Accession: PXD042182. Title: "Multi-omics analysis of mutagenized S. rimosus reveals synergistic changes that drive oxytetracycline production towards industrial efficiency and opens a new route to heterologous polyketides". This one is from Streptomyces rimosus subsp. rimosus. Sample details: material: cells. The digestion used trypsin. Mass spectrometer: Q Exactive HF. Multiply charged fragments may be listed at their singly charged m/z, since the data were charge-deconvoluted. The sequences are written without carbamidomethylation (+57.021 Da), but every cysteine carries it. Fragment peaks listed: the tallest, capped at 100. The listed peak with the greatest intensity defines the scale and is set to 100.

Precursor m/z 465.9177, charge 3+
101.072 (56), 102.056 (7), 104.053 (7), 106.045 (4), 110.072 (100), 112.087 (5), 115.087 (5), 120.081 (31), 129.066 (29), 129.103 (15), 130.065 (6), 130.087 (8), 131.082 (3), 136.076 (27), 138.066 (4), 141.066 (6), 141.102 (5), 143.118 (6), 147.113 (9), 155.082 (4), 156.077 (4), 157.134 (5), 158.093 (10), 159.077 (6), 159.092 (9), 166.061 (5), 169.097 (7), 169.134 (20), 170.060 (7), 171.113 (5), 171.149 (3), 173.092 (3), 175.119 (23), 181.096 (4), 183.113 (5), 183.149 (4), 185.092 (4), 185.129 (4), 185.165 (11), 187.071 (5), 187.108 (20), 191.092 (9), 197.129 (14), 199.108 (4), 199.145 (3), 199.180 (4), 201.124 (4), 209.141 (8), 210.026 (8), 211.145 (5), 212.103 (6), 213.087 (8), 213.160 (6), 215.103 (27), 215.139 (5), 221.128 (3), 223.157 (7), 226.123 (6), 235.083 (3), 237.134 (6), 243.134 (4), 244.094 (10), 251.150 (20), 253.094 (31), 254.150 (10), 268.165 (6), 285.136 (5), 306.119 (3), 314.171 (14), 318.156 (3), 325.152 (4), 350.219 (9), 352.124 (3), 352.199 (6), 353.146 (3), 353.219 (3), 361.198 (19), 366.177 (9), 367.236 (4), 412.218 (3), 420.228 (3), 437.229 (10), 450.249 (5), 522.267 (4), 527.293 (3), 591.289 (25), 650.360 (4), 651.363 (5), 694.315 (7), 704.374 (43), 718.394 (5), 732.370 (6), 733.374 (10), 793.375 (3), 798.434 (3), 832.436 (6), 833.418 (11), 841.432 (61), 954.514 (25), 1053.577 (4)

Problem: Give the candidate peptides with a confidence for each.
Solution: GADVVLHLTEWR [99%]

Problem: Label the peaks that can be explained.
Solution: 175.119 [y1], 361.198 [y2], 591.289 [y4], 704.374 [y5], 841.432 [y6], 954.514 [y7], 1053.577 [y8], 527.293 [y8^2+], 129.066 [b2], 244.094 [b3], 158.093 [y1-NH3], 412.218 [y6-H2O^2+], 325.152 [b4-H2O], 101.072 [a2], 159.077 [int. AD-CO], 171.149 [int. VV-CO], 185.165 [int. VL-CO], 187.071 [int. AD], 187.108 [int. DV-CO], 197.129 [int. LT-H2O], 199.145 [int. VV], 213.160 [int. VL], 215.103 [int. DV], 215.139 [int. LT], 223.157 [int. LH-CO], 251.150 [int. LH], 314.171 [int. DVV], 350.219 [int. VLH], 352.199 [int. HLT], 102.056 [immonium E], 110.072 [immonium H], 112.087 [immonium R-NH3], 159.092 [immonium W]

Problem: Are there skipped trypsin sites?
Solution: Count: 0.

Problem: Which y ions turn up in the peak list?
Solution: y1, y2, y4, y5, y6, y7 and y8.

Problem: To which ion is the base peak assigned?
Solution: m/z 110.072 is immonium H: the immonium ion of histidine.